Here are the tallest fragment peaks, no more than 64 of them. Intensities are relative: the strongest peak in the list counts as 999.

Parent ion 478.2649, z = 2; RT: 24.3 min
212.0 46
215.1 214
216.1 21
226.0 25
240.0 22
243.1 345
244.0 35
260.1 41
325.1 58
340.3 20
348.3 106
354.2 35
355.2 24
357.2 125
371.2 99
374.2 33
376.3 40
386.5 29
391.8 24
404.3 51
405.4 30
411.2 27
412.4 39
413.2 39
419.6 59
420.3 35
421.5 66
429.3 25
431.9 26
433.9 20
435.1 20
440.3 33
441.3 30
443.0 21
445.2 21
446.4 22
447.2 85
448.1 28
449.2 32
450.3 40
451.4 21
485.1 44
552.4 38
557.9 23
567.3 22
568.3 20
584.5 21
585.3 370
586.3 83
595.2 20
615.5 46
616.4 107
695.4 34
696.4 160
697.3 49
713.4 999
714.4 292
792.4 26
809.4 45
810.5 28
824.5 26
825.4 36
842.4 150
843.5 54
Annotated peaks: [(260.1, "y2 +LK"), (374.2, "y3 +N"), (585.3, "y5 +NP"), (713.4, "y6 +Q"), (842.4, "y7 +E"), (243.1, "b2 +IE"), (371.2, "b3 +Q"), (485.1, "b4 +N"), (696.4, "b6 +PN"), (809.4, "b7 +L"), (824.5, "y7-18"), (825.4, "y7-17"), (354.2, "b3-17"), (792.4, "b7-17"), (215.1, "a2"), (357.2, "y3-17 or y6^2"), (586.3, "y5 M+1"), (697.3, "b6 M+1"), (714.4, "y6 M+1"), (810.5, "b7 M+1"), (843.5, "y7 M+1")]
Candidates, best first:
- IEQNPNLK: very high
Elemental formula: C41H70N12O14
Calculated mass: 954.5134 Da
Mass error: +1.9 ppm
Cleavages seen: 7 of 7
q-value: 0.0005
Protein's organism: Mesomycoplasma hyopneumoniae
Precursor neutral mass: 954.515 Da
Order taken from the database: none

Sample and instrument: Species in the dataset: Mesomycoplasma hyopneumoniae 232 and Mycoplasma feriruminatoris. Conditions of this sample: strain: 232; material: cells; medium: Hayflick medium without glucose with 0.5% sodium pyruvate; time: 48 h growth. Enzyme: trypsin. MS2 spectra: CID, acquired on LTQ Orbitrap Velos. Fragment m/z values are accurate only to about 0.5.